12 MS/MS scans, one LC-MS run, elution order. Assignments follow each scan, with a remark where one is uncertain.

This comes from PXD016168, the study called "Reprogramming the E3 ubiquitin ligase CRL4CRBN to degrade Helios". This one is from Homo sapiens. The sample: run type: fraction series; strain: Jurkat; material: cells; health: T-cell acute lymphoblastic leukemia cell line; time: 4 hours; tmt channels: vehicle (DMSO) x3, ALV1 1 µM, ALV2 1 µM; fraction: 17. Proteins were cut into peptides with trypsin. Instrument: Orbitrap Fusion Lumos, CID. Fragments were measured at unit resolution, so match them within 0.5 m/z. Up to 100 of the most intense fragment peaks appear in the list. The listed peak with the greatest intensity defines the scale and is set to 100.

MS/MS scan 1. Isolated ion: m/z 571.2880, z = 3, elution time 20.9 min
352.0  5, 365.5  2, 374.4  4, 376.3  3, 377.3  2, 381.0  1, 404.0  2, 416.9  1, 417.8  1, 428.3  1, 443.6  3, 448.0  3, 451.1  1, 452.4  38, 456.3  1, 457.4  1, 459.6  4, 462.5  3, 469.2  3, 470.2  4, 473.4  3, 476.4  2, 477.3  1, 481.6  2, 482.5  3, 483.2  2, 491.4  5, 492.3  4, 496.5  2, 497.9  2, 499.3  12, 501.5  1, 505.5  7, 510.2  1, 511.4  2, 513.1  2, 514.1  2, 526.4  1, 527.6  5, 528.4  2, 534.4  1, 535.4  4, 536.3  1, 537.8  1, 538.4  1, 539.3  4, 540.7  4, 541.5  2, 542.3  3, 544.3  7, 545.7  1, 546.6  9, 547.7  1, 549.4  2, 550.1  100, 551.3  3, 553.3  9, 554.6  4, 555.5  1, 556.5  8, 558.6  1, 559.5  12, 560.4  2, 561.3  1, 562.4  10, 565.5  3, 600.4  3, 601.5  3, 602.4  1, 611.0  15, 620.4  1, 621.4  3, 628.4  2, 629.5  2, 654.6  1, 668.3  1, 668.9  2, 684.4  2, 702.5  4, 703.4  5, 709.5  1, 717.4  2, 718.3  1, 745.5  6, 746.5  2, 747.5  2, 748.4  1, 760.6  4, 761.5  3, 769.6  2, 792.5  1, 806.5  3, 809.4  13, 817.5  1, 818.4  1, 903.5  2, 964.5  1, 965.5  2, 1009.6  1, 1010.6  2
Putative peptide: [TMT6plex]-DK[TMT6plex]MMEC[Carbamidomethyl]HFR
Estimated probability: 90%
Peak labels:
ion	m/z
b2	702.5

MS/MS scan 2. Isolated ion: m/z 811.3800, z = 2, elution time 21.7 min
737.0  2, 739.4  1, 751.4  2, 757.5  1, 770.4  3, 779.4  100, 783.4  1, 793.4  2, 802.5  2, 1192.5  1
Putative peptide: [TMT6plex]-TVSGSC[Carbamidomethyl]M[Oxidation]STGFSR
Estimated probability: 60%
Close rivals: something else 40%
Peak labels:
ion	m/z
prec-18^2+	802.5

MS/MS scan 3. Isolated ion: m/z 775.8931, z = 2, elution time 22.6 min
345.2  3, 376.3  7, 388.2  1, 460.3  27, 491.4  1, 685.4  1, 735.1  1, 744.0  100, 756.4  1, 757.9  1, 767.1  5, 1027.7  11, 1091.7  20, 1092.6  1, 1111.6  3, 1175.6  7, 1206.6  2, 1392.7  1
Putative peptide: [TMT6plex]-DDPQVM[Oxidation]EDK[TMT6plex]
Estimated probability: 99%
Peak labels:
ion	m/z
b1	345.2
y1	376.3
b2	460.3
y2	491.4
b4	685.4
prec-18^2+	767.1
y7	1091.7
y7 isotope	1092.6
b8	1175.6
y8	1206.6

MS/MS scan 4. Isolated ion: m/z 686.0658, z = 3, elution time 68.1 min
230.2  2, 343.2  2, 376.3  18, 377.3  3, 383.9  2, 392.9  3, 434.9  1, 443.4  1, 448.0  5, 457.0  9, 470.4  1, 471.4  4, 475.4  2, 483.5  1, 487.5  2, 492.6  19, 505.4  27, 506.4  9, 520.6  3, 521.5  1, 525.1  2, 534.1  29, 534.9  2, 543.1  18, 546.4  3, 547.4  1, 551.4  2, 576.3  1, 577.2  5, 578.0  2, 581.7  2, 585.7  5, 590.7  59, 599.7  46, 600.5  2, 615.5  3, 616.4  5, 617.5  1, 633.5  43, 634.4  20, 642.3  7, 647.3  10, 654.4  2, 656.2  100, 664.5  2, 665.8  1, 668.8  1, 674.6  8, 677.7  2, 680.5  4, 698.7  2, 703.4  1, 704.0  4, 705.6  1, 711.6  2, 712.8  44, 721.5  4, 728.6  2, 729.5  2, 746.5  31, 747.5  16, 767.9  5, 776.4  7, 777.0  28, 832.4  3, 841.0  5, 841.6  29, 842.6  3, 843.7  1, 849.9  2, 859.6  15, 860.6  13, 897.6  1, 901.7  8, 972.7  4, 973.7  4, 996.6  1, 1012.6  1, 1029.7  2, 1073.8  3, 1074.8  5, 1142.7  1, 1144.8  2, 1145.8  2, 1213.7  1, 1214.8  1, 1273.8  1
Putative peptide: [TMT6plex]-SSAAHTQATLLLQEK[TMT6plex]
Estimated probability: 99%
Peak labels:
ion	m/z
y1 or a2	376.3
b6^2+	392.9
b7-18^2+	448.0
b7^2+	457.0
b8^2+	492.6
y2	505.4
y2 isotope	506.4
b9-18^2+	534.1
b9^2+	543.1
b4	546.4
b4 isotope	547.4
b10-18^2+	590.7
b10^2+	599.7
y3-18	615.5
y3-17	616.4
y3-17 isotope	617.5
y3	633.5
y3 isotope	634.4
b11-18^2+ or b11-17^2+	647.3
b11^2+	656.2
b12^2+	712.8
y4-17	729.5
y4	746.5
y4 isotope	747.5
b13^2+	776.4
b14^2+	841.0
y5	859.6
y6	972.7
y7	1073.8
y8	1144.8

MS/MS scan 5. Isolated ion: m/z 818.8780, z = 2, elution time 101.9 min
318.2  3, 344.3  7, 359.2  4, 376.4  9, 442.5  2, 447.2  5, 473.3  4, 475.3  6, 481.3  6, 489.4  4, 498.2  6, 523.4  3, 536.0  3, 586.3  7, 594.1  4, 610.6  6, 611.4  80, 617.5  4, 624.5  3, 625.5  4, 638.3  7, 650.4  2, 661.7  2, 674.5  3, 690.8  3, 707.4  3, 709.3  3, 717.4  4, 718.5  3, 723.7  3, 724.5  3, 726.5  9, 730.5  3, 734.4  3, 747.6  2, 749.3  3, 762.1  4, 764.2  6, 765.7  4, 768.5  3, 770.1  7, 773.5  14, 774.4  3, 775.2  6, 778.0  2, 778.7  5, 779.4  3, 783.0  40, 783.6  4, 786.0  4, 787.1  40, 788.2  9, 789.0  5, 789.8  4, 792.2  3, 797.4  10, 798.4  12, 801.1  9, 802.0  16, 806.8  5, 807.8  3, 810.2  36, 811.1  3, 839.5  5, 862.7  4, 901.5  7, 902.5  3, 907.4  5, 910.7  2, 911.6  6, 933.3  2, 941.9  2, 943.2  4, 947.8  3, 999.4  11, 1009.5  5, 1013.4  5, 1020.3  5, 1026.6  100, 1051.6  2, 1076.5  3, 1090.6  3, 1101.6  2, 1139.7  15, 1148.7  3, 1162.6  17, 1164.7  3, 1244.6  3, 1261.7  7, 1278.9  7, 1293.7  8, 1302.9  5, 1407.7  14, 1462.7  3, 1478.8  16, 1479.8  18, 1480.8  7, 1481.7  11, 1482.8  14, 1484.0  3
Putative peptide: [TMT6plex]-NMYC[Carbamidomethyl]IDIYC[Carbamidomethyl]R
Estimated probability: 99%
Peak labels:
ion	m/z
y2-17	318.2
b1	344.3
b2	475.3
y3-17	481.3
y4	611.4
y5	726.5
b4	798.4
prec-18^2+	810.2
y6	839.5
b5	911.6
y7	999.4
b6-17	1009.5
b6	1026.6
b7	1139.7
y8	1162.6
y9	1293.7
b8	1302.9
b9	1462.7

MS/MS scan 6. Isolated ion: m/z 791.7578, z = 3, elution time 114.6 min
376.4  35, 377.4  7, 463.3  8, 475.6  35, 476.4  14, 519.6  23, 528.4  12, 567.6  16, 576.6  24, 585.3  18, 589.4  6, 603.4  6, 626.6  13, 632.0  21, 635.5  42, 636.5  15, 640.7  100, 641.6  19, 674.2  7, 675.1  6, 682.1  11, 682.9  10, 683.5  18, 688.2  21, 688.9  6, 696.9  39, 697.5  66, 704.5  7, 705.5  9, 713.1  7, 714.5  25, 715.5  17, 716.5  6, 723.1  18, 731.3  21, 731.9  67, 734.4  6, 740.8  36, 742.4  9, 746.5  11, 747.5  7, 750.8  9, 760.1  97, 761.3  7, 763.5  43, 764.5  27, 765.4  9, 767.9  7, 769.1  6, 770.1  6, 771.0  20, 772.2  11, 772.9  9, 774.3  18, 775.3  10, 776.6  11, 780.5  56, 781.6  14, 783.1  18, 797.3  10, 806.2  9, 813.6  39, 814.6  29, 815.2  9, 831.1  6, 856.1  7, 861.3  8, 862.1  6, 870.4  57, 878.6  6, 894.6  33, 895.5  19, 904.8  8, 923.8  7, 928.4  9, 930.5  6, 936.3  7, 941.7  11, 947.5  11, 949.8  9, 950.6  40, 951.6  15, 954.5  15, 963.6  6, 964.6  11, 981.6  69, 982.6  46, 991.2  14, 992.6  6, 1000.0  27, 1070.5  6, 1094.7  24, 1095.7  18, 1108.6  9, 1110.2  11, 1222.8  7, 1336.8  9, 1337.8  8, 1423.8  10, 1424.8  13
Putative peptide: [TMT6plex]-NALWVHSNQLSMQC[Carbamidomethyl]VK[TMT6plex]
Estimated probability: 99%
Peak labels:
ion	m/z
y1	376.4
y1 isotope	377.4
b7^2+	519.6
b3	528.4
b8-18^2+	567.6
b8^2+	576.6
y3	635.5
y3 isotope	636.5
b9^2+	640.7
b10-18^2+	688.2
b10^2+	696.9
b4	714.5
b11^2+	740.8
y4-17	746.5
y4-17 isotope	747.5
y4	763.5
y4 isotope	764.5
b12^2+	806.2
b5	813.6
b13^2+	870.4
y5	894.6
y5 isotope	895.5
y13^2+	923.8
y6-18	963.6
y6-17	964.6
y6	981.6
y6 isotope	982.6
y7	1094.7
y7 isotope	1095.7
y8	1222.8
y9	1336.8
y9 isotope	1337.8
y10	1423.8

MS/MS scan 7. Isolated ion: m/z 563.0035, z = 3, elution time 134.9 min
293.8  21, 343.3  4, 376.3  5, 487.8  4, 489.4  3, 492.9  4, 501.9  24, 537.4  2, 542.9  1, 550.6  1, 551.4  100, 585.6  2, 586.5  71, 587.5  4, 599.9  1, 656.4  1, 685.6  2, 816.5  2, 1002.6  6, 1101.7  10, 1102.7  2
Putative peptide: [TMT6plex]-SLANSGGWVPIK[TMT6plex]
Estimated probability: 99%
Peak labels:
ion	m/z
y3^2+	293.8
y4^2+	343.3
y1	376.3
y2	489.4
b8-18^2+	492.9
b8^2+	501.9
b9^2+	551.4
y3	586.5
y4	685.6
b7	816.5
b8	1002.6
b9	1101.7
b9 isotope	1102.7

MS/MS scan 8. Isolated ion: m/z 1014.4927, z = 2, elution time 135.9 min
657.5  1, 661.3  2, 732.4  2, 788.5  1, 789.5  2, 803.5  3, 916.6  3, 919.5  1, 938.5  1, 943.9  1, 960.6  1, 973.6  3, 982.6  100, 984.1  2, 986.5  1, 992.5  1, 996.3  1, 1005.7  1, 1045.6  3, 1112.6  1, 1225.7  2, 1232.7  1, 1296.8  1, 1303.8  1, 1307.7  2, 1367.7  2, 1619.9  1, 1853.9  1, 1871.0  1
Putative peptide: [TMT6plex]-DTSGAAALEMMSQAM[Oxidation]IR
Estimated probability: 60%
Close rivals: [TMT6plex]-DTSGAAALEMM[Oxidation]SQAMIR 15%; [TMT6plex]-DTSGAAALEM[Oxidation]MSQAMIR 15%
Same sequence; the site is what is uncertain.
Peak labels for the leading candidate:
ion	m/z
b6	732.4
b7	803.5
b8	916.6
b9	1045.6
b16	1853.9

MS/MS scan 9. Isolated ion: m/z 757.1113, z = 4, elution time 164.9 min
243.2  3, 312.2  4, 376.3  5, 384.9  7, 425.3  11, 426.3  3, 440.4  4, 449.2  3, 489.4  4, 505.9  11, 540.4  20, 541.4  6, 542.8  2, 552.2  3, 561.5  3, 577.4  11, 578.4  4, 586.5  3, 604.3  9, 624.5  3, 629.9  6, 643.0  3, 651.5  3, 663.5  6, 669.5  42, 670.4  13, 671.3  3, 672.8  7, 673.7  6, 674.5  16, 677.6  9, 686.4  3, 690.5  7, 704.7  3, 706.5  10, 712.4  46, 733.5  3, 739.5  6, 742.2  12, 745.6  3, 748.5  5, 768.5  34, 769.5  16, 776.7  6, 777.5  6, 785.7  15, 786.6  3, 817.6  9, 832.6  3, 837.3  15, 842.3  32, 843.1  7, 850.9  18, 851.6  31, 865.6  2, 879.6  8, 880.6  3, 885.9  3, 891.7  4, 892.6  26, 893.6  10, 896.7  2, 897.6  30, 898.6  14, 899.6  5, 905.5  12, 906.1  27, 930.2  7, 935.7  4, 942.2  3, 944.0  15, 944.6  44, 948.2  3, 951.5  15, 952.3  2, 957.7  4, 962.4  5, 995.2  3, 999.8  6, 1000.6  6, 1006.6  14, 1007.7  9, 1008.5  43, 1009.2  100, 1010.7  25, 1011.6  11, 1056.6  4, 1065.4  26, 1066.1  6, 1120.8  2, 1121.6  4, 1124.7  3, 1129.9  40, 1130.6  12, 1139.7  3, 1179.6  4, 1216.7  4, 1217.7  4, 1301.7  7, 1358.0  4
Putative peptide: [TMT6plex]-MTDLSDNPIHESMWELEVEDLHR
Estimated probability: 99%
Peak labels:
ion	m/z
y2	312.2
y3	425.3
y3 isotope	426.3
y8^2+	505.9
y4	540.4
y4 isotope	541.4
b3	577.4
b3 isotope	578.4
y14^3+	604.3
y5-18	651.5
y10^2+	663.5
y5	669.5
y5 isotope	670.4
b10^2+	677.6
b4	690.5
y17^3+	712.4
b11^2+	742.2
y6	768.5
y6 isotope	769.5
b5	777.5
b12^2+	785.7
y13^2+	837.3
b13-18^2+	842.3
b13^2+	850.9
y7-18	879.6
b6	892.6
b6 isotope	893.6
y7	897.6
y7 isotope	898.6
y14^2+	905.5
b14^2+	944.0
b22^3+	951.5
b7	1006.6
b7 isotope	1007.7
b15^2+	1008.5
y8	1010.7
y8 isotope	1011.6
b16^2+	1065.4
b17^2+	1129.9
y9	1139.7
b9	1216.7
b9 isotope	1217.7

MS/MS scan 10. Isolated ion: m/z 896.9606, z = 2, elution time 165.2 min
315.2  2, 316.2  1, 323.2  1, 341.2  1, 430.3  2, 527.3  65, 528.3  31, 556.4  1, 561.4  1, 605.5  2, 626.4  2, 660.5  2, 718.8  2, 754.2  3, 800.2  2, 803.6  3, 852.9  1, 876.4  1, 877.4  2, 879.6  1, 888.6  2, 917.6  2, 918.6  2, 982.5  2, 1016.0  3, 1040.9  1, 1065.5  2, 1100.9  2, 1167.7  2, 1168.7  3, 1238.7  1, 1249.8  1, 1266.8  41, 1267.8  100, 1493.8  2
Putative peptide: [TMT6plex]-APGTPTYSYVPPQW
Estimated probability: 90%
Peak labels:
ion	m/z
y2-18	315.2
y3	430.3
y4	527.3
b4	556.4
y5	626.4
b7	917.6
b9	1167.7
b10	1266.8

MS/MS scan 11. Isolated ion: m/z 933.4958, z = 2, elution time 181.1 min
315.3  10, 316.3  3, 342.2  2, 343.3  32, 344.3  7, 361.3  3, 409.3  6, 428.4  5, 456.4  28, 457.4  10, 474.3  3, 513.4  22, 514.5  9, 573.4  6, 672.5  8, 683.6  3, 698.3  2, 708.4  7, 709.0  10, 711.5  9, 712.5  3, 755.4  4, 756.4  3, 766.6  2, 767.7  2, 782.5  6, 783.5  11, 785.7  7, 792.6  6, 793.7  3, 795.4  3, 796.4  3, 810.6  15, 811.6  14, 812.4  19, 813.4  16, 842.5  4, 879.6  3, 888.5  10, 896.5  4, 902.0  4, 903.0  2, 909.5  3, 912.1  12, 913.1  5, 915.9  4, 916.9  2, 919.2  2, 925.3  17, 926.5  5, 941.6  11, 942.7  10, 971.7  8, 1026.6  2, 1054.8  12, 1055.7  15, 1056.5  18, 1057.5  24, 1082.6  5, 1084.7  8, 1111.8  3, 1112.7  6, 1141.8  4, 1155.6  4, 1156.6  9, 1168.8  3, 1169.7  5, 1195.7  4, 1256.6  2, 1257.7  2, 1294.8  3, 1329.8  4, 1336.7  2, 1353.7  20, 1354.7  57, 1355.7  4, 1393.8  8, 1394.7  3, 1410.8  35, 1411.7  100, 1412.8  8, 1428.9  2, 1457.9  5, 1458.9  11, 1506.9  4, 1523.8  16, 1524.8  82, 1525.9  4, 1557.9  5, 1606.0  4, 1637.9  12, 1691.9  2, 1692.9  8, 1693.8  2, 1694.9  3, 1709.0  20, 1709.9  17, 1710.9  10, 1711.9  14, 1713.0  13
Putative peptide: [TMT6plex]-LLGPTVMLGGC[Carbamidomethyl]EFSR
Estimated probability: 99%
Peak labels:
ion	m/z
a1	315.3
b1	343.3
y3	409.3
a2	428.4
b2	456.4
b2 isotope	457.4
b3	513.4
b3 isotope	514.5
a5	683.6
y5	698.3
b5	711.5
b5 isotope	712.5
y6	755.4
a6	782.5
b6-18	792.6
b6-18 isotope	793.7
y7-17	795.4
b6	810.6
y7	812.4
b7	941.6
b8	1054.8
y9	1056.5
b9	1111.8
y10	1155.6
b10	1168.8
y11	1256.6
y12-17	1336.7
y12	1353.7
y13	1410.8
b12	1457.9
y14-17	1506.9
y14	1523.8
b14	1691.9

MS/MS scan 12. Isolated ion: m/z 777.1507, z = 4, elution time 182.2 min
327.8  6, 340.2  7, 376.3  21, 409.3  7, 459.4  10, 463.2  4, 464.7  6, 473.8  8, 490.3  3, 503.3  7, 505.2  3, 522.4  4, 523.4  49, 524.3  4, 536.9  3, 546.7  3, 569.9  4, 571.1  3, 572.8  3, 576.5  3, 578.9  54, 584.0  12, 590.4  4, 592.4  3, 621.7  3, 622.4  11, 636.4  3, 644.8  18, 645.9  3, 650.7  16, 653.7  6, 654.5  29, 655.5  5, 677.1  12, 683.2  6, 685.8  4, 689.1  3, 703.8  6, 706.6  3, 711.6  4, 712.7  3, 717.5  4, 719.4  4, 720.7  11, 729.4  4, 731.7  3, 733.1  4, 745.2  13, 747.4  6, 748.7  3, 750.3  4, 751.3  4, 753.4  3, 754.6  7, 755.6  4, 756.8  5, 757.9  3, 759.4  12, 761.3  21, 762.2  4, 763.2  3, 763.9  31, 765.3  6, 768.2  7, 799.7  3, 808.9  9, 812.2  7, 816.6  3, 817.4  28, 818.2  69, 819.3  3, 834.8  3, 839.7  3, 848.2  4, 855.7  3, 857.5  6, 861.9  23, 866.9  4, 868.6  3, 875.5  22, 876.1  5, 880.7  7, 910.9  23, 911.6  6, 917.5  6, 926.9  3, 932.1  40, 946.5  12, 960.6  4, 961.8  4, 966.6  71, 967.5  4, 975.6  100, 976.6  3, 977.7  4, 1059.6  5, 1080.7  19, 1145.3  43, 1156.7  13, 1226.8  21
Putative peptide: [TMT6plex]-YHQHLQEQLDLDLSPLEYMM[Oxidation]K[TMT6plex]
Estimated probability: 95%
Peak labels:
ion	m/z
y1	376.3
y2	523.4
y2 isotope	524.3
y7^2+	578.9
y8^2+	622.4
y3-18	636.4
b14^3+	650.7
y3	654.5
y3 isotope	655.5
b16^3+	720.7
b10^2+	761.3
b17^3+	763.9
b11-18^2+	808.9
y4	817.4
b11^2+	818.2
b19^3+	861.9
b12^2+	875.5
b20^3+	910.9
b13^2+	932.1
y5	946.5
b14-18^2+	966.6
b14^2+	975.6
y6	1059.6
b16^2+	1080.7
b17^2+	1145.3
y7	1156.7
b18^2+	1226.8